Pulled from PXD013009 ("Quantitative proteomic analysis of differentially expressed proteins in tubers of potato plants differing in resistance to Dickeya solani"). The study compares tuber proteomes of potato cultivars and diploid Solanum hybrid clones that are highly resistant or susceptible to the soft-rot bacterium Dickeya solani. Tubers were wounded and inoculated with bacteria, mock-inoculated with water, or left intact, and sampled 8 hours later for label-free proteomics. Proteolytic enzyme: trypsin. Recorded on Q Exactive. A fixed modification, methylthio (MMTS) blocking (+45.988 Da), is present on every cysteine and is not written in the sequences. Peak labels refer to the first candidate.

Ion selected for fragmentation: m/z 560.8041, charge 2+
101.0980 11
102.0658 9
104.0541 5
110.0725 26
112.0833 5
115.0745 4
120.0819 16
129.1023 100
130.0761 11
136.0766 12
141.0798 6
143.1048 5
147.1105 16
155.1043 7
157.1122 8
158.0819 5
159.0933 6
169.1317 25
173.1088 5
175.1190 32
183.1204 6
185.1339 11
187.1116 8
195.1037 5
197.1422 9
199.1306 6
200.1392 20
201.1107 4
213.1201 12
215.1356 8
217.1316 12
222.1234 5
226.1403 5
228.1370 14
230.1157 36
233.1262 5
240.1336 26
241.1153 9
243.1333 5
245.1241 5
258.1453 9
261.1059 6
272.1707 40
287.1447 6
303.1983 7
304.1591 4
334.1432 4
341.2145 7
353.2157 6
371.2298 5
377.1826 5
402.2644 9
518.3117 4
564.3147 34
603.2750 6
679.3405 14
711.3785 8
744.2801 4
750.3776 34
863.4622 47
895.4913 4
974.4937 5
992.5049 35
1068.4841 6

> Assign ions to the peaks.
175.1190,y1
304.1591,y2
564.3147,y4
679.3405,y5
750.3776,y6
863.4622,y7
992.5049,y8
258.1453,b2
371.2298,b3
974.4937,y8-18
240.1336,b2-18
241.1153,b2-17
353.2157,b3-18
120.0819,imm(F)

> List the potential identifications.
KEIADFIER (confidence 0.99)

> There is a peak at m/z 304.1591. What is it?
What appears at m/z 304.1591 is y2, namely the last 2 residues (ER), charge 1+.

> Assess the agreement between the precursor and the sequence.
The m/z should be 560.8035 in theory, so the error is +1.1 ppm.

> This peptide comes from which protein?
Aminotransferase class I/classII large domain-containing protein (KY290_000238, A0ABQ7WIR2), residues 114 to 122.

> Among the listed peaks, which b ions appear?
b2 and b3.